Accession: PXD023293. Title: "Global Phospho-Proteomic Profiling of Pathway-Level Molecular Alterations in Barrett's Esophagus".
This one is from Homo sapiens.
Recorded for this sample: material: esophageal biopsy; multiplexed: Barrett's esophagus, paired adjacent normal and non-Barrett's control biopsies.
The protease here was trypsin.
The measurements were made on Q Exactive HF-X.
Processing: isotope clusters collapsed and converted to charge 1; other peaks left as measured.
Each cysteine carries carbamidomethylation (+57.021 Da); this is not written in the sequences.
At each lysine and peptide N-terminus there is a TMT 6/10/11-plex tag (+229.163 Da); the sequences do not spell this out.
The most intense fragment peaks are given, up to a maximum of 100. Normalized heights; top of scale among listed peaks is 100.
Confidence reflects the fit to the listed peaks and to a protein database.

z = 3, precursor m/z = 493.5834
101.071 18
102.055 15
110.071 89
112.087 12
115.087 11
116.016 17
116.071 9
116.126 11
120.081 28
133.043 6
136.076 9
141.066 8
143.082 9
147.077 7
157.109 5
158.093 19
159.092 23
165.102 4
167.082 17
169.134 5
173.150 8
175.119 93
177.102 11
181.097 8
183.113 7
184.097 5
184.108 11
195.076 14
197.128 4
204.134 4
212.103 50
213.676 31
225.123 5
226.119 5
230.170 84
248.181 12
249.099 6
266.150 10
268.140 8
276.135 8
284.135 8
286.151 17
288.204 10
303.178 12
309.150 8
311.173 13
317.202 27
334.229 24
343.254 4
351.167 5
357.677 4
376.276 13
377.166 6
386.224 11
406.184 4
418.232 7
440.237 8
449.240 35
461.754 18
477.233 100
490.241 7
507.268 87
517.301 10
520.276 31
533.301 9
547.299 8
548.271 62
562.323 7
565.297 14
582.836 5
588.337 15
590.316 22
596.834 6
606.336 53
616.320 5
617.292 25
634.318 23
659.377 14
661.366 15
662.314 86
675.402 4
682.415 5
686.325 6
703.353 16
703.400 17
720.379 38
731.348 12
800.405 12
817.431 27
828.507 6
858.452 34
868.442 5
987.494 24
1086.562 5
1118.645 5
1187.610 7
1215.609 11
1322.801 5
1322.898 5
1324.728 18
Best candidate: SCANPNVGFQR
Conf.: confident, 99%
Molecular formula: C59[13C]4H100N19[15N]O19S; Cleavages seen: 9 of 10; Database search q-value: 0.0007; Protein: Dual specificity protein phosphatase 22 (DUSP22, Q9NRW4); Protein positions: 123-133; Precursor neutral mass: 1477.728 Da
What each peak is: 101.07 = imm(Q) | 112.09 = imm(R-NH3) | 120.08 = imm(F) | 133.04 = imm(C(cam)) | 157.11 = y1-H2O | 158.09 = y1-NH3 | 175.12 = y1 | 184.11 = int. NP-CO | 212.10 = int. NP | 230.17 = tag ion | 276.14 = int. FQ | 286.15 = y2-NH3 | 303.18 = y2 | 311.17 = int. PNV | 317.20 = b1 | 449.24 = a2 | 477.23 = b2 | 490.24 = y4-NH3 | 507.27 = y4 | 520.28 = a3 | 548.27 = b3 | 606.34 = y5 | 634.32 = a4 | 662.31 = b4 | 703.35 = y6-NH3 | 720.38 = y6 | 800.41 = y7-NH3 | 817.43 = y7